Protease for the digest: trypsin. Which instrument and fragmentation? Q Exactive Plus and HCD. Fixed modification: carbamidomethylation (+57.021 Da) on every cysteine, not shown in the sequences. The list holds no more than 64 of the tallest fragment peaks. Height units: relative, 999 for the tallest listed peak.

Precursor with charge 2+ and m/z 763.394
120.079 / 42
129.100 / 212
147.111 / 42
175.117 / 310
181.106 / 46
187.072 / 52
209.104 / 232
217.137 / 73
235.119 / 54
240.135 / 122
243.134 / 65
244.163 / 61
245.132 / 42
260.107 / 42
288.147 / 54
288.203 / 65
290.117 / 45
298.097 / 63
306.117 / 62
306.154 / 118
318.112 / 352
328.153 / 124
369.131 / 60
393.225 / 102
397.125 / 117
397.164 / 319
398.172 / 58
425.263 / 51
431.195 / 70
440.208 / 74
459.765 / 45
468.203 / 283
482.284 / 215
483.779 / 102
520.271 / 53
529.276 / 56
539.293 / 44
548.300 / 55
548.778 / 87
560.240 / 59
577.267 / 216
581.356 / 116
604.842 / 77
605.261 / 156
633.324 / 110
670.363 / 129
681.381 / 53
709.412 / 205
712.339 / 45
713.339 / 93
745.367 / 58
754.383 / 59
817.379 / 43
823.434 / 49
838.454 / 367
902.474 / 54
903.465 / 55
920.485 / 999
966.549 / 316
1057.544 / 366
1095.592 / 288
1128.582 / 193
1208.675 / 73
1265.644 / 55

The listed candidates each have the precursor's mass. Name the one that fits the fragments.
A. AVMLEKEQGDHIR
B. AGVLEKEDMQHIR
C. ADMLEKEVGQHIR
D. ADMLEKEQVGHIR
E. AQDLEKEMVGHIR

D
Matched b and y fragment ions: 3 for A, 3 for B, 17 for C, 19 for D and 5 for E.

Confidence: 0.99
What each peak is:
| m/z | ion |
|---|---|
| 175.12 | y1+ |
| 288.20 | y2+ |
| 425.26 | y3+ |
| 482.28 | y4+ |
| 581.36 | y5+ |
| 709.41 | y6+ |
| 838.45 | y7+ |
| 966.55 | y8+ |
| 483.78 | y8++ |
| 1095.59 | y9+ |
| 548.30 | y9++ |
| 1208.68 | y10+ |
| 604.84 | y10++ |
| 670.36 | y11++ |
| 187.07 | b2+ |
| 318.11 | b3+ |
| 431.20 | b4+ |
| 560.24 | b5+ |
| 817.38 | b7+ |
| 539.29 | y9-H2O++ |
| 290.12 | a3+ |
| 754.38 | precursor-H2O++ |